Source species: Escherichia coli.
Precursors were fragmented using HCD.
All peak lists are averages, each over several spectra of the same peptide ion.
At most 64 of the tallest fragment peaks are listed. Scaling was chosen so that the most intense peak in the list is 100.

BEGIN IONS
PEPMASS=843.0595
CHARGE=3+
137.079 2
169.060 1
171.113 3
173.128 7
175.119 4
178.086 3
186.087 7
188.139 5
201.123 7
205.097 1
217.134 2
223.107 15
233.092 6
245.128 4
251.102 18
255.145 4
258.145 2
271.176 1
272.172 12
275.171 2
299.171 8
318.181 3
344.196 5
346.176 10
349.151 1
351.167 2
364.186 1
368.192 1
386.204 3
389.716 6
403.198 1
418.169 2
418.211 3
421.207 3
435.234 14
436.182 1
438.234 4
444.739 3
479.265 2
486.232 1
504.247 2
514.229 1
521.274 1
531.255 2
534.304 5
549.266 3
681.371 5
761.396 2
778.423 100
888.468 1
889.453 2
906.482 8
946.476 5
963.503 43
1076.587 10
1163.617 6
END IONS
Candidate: MPTMAAM[Oxidation]C[Carbamidomethyl]YKYSIGQPFVYPR (prob. 0.45); alternatively MPTM[Oxidation]AAMC[Carbamidomethyl]YKYSIGQPFVYPR (prob. 0.40); alternatively M[Oxidation]PTMAAMC[Carbamidomethyl]YKYSIGQPFVYPR (prob. 0.15)
Too few site-determining ions to place the modification firmly.
Protein: Citrate synthase (gltA, P0ABH7)
Species: Escherichia coli
Peaks accounted for under the best match: 175.119: y1, 272.172: y2, 435.234: y3, 534.304: y4, 681.371: y5, 778.423: y6, 389.716: y6 2+, 906.482: y7, 963.503: y8, 1076.587: y9, 1163.617: y10, 255.145: y2-NH3, 418.211: y3-NH3, 761.396: y6-NH3, 946.476: y8-NH3, 171.113: int IG, 173.128: int SI-CO, 186.087: int GQ, 201.123: int SI, 205.097: int TM-CO, 217.134: int PF-CO, 223.107: int YS-CO, 233.092: int TM, 245.128: int PF, 251.102: int YS, 258.145: int SIG, 299.171: int IGQ, 344.196: int PFV, 346.176: int YSI-H2O, 364.186: int YSI, 386.204: int SIGQ, 421.207: int YSIG